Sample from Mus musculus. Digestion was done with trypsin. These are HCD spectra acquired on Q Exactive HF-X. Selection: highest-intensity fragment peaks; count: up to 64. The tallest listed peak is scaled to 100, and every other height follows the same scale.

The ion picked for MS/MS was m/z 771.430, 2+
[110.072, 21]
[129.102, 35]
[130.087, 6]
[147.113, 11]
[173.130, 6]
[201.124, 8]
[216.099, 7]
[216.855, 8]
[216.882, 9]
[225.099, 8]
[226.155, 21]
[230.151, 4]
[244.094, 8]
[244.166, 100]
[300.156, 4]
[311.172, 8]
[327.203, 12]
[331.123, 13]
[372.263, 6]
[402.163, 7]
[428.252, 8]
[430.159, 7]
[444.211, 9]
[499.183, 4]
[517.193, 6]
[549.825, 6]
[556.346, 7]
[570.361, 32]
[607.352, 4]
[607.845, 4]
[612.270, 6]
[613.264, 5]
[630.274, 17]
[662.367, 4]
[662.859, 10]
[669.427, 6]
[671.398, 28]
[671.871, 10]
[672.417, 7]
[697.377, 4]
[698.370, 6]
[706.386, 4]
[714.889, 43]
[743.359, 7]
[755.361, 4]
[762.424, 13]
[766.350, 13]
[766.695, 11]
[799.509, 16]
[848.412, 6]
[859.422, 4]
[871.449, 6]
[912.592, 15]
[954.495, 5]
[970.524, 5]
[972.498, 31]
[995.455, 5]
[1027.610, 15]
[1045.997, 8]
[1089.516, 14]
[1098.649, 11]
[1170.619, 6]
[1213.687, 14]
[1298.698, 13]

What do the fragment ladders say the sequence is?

Precursor m/z = 771.430, charge = 2+, neutral mass = 1540.845 Da.

y series (read from the C-terminus; start 19.018, water plus a proton):
y1 147.113: +128.095 = K
y2 244.166: +97.053 = P
y3 372.263: +128.097 = K
y5 570.361: +198.098 = tentatively P + T, order unknown
y6 671.398: +101.037 = T
y7 799.509: +128.111 = K
y8 912.592: +113.083 = L/I
y9 1027.610: +115.018 = D
y10 1098.649: +71.039 = A
y11 1213.687: +115.038 = D
Final y -> MH+: 328.17 = a stretch that the mass alone does not identify

b ions read from the N-terminal end; the starting point is a proton (1.007):
b2 201.124: +200.117 = tentatively L/I + S, or T + V, order unknown
b4 444.211: +243.087 = tentatively D + Q, or E + N, or G + W, order unknown
b 630.274: +186.063 = tentatively W, or A + D, or E + G, order unknown
b 743.359: +113.085 = L/I
b 871.449: +128.090 = K
b 972.498: +101.049 = T
b 1298.698: +326.200 = a stretch that the mass alone does not identify
Last b -> MH+ - H2O (whole peptide): 225.14 = tentatively K + P, order unknown

Across the two ladders, b 201.124 to the complement of y 1213.687: 128.05 = Q

What the steps support is <200.117>QDADLKT<198.098>KPK; they leave the rest open. Any L could be I.

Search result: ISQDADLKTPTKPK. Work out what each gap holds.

The gap of 200.117 is IS, calculated 200.116.
The gap of 198.098 is PT, calculated 198.100.
Total: 1540.846 Da calculated, 1540.845 Da from the precursor.

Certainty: 0.99
Peak annotations: 129.102 is y1-H2O | 130.087 is y1-NH3 | 147.113 is y1 | 173.130 is a2 | 201.124 is b2 | 216.099 is int SQ | 226.155 is y2-H2O | 230.151 is int KT | 244.094 is int QD | 244.166 is y2 | 300.156 is int ADL | 311.172 is b3-H2O | 327.203 is int KTP | 331.123 is int SQD | 372.263 is y3 | 402.163 is int SQDA | 428.252 is int ADLK | 430.159 is int QDAD | 444.211 is b4 | 549.825 is y10²⁺ | 570.361 is y5 | 607.352 is y11²⁺ | 612.270 is b6-H2O | 630.274 is b6 | 662.367 is y12-H2O²⁺ | 662.859 is y12-NH3²⁺ | 671.398 is y6 | 698.370 is b13²⁺ | 706.386 is y13-NH3²⁺ | 714.889 is y13²⁺ | 743.359 is b7 | 762.424 is precursor-H2O²⁺ | 799.509 is y7 | 871.449 is b8 | 912.592 is y8 | 954.495 is b9-H2O | 972.498 is b9 | 1027.610 is y9 | 1098.649 is y10 | 1170.619 is b11 | 1213.687 is y11 | 1298.698 is b12